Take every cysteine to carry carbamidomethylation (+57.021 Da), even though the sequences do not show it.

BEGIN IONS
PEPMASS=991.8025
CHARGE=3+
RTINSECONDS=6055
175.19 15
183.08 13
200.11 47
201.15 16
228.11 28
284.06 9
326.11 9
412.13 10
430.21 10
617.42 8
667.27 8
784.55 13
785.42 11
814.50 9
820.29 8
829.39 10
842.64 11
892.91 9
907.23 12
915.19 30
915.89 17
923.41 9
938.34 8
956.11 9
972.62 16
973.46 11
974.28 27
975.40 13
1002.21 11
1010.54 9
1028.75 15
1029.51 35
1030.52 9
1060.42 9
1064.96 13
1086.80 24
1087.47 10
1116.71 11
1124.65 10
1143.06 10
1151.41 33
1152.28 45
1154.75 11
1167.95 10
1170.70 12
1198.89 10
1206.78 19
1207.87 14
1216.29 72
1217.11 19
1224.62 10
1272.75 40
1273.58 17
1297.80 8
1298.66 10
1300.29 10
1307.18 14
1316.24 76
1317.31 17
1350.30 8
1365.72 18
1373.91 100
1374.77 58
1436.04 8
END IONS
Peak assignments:
y1: 175.19
a2: 200.11
b2: 228.11
b3-NH3: 326.11
b4-H2O: 412.13
b4: 430.21
b14-H2O²⁺: 829.39
y15²⁺: 915.19
b9 or y17²⁺: 1029.51
y18²⁺: 1087.47
y19²⁺: 1151.41
y10: 1170.70
y20²⁺: 1216.29
y21²⁺: 1272.75
y11: 1298.66
y22²⁺: 1316.24
y23²⁺: 1373.91
Best match: NLDSLEEDLDFLRDQFTTTEVN(deam)MAR
Conf.: 0.35
Other possibilities: NLDSLEEDLDFLRDQ(deam)FTTTEVNMAR, 0.30; none of these, 0.35
The site of the modification is ambiguous.
Measured neutral mass: 2972.386 Da

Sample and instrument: The analysed material came from Homo sapiens. Cryosections lysed in SDS buffer with sonication, reduced (TCEP), alkylated (IAA), S-Trap trypsin digestion; nano-LC C18 120 min gradient, DIA acquisition on Orbitrap with iRT standards; MaxQuant library-based LFQ. The sample: material: skeletal muscle biopsy; clinical group: healthy (no neuromuscular disorder); extract: whole tissue protein lysate, tryptic digest. The protein sample was treated with trypsin for digestion. Which instrument and fragmentation? Orbitrap Fusion Lumos and HCD. Low-resolution MS/MS; allow 0.5 m/z on fragment masses.